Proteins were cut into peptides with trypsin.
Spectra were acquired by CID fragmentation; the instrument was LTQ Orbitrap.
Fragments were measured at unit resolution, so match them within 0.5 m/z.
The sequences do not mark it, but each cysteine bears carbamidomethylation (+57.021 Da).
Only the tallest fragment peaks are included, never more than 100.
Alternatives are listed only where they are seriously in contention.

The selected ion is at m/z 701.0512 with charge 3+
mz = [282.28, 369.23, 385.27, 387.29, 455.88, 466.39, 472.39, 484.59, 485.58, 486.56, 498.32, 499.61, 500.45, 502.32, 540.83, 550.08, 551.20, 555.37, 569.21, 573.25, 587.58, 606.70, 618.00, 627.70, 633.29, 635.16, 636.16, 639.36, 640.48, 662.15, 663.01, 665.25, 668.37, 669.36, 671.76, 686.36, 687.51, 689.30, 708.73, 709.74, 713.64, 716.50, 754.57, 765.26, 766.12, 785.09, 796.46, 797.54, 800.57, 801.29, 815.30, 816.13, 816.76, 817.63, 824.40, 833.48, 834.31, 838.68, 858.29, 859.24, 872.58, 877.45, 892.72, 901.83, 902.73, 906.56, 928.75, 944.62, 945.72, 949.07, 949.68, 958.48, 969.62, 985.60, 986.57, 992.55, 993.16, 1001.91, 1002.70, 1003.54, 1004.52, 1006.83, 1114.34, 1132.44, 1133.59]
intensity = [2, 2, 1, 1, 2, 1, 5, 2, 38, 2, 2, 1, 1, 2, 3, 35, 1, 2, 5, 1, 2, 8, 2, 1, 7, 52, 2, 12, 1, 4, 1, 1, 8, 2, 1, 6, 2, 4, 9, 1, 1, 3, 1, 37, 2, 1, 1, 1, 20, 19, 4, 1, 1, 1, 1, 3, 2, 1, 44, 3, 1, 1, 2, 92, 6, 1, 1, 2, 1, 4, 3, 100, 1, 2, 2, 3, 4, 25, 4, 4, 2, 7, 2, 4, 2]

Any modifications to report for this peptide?
No, there is none to report.

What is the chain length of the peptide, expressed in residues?
Number of residues: 19.

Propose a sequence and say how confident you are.
VSLSDAIFGLEPREDILAR
ID confidence: secure, 99%

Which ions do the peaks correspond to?
y4 at 472.39, y6 at 716.50, y8²⁺ at 485.58, y9²⁺ at 550.08, y11²⁺ at 635.16, y12²⁺ at 708.73, y13²⁺ at 765.26, y14²⁺ at 800.57, y15²⁺ at 858.29, y16²⁺ at 901.83, y17²⁺ at 958.48, y17³⁺ at 639.36, y18²⁺ at 1001.91, b7 at 686.36, b8 at 833.48, b11 at 1132.44, b6-H2O at 555.37, b10-H2O at 985.60, b7-H2O or y18³⁺ at 668.37, b7 isotope at 687.51, b8 isotope at 834.31, b11 isotope at 1133.59

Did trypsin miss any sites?
1 in total, after R13.

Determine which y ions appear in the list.
y4, y6, y8, y9, y11, y12, y13, y14, y15, y16, y17 and y18.

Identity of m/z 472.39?
The ion observed at m/z 472.39 is y4. It represents the last 4 residues (ILAR), charge 1+.

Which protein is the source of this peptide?
Large ribosomal subunit protein uL4 (rplD, B5ZYT6, Rhizobium leguminosarum), residues 16 to 34.